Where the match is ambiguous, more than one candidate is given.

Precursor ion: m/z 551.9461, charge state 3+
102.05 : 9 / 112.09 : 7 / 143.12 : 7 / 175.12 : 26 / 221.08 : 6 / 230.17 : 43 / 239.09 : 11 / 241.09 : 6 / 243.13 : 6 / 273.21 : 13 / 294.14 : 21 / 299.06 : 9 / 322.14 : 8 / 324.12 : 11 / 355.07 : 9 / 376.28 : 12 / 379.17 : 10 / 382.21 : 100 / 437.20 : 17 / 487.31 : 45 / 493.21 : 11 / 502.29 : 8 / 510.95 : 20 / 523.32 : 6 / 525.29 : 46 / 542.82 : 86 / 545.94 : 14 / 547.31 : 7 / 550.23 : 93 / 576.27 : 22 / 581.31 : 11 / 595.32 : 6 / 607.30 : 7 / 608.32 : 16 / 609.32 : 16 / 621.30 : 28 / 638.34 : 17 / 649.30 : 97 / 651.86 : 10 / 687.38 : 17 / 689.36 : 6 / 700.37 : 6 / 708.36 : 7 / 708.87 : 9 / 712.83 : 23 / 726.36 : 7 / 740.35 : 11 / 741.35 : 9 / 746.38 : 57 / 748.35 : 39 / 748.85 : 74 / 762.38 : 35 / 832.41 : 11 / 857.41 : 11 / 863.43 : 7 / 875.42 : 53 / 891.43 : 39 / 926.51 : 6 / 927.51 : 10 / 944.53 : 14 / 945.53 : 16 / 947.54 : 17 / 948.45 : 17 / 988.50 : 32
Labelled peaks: 175.12 = y1+ +R, 324.12 = y2+ +C[Methylthio], 437.20 = y3+ +I, 382.21 = y6++ +GIR, 581.31 = y10++, 638.34 = y11++ +N, 379.17 = b1+ +[TMT6plex]-C[Methylthio], 493.21 = b2+ +N, 550.23 = b3+ +G, 649.30 = b4+ +V, 762.38 = b5+ +L, 891.43 = b6+ +E, 948.45 = b7+ +G, 609.32 = b9++ +IR, 740.35 = b11++ +IC[Methylthio], 576.27 = y4-NH3+, 689.36 = y5-NH3+, 746.38 = y6-NH3+, 875.42 = y7-NH3+, 988.50 = y8-NH3+, 621.30 = a4+, 863.43 = a6+, 545.94 = precursor-H2O+++, 243.13 = internal LE, 102.05 = immonium E, 112.09 = immonium R-NH3, 230.17 = cleaved tag
Best hit: [TMT6plex]-C[Methylthio]NGVLEGIRIC[Methylthio]R
Assignment confidence: 99%
Molecular formula: C64[13C]4H121N20[15N]O18S4 | Precursor mass error: -1.3 ppm | Backbone bonds with an ion: 10 of 11 | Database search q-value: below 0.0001 | Order taken from the database: I8-R9

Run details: Origin (species): Mus musculus. Experimental condition: strain: C57BL/6J; material: quadriceps muscle; extract: TiO2 phosphopeptide enrichment (acetyl-lysine flow-through); sex: female; mixed groups: young, aged, aged + Corylin, pooled reference. Enzymatic digestion was performed using trypsin. The mass spectrometer used for acquisition was Orbitrap Fusion Lumos.